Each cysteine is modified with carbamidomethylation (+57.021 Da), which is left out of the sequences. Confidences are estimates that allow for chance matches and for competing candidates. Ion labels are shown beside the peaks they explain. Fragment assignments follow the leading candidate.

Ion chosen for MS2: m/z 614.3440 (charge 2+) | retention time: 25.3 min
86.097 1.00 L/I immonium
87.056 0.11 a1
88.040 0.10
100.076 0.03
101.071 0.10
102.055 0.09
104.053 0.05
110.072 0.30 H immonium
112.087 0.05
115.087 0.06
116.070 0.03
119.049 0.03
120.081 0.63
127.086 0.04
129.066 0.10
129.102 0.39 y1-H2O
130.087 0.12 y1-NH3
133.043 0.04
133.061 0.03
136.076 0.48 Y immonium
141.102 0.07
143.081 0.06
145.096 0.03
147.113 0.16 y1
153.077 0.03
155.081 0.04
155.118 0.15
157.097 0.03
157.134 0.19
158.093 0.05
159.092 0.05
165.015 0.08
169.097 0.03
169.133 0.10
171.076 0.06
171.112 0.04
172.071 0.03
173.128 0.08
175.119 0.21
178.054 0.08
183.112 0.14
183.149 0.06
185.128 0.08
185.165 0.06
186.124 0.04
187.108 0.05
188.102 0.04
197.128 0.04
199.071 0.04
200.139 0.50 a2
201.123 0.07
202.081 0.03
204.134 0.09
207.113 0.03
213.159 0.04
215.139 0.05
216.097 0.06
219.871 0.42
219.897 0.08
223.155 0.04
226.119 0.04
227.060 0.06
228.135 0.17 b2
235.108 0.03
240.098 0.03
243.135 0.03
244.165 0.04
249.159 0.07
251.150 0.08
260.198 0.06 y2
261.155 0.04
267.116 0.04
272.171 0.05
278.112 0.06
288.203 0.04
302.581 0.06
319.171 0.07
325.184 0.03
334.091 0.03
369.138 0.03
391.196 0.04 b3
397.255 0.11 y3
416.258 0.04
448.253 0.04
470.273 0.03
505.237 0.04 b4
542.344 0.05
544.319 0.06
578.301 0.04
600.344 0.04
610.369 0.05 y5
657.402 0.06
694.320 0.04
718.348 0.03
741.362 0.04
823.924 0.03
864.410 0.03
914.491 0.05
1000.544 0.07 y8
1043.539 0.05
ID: NIYNINVHLK [0.98]
Modified residues: none; Mass error: -3.0 ppm; Explained intensity: 38%; Bonds covered: 7 of 9; Organism: Plasmodium falciparum; Neutral mass: 1226.673 Da

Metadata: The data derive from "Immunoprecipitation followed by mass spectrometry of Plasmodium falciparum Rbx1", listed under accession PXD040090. Source species: Plasmodium falciparum 3D7. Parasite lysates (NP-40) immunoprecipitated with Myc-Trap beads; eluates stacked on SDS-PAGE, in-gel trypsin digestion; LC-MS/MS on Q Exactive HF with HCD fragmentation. Sample details: genotype: episomal PfRbx1-myc expression; treatment: Myc-Trap immunoprecipitation; extract: anti-Myc immunoprecipitate eluate. Proteins were proteolysed with trypsin. Instrument: Q Exactive HF; fragmentation: HCD.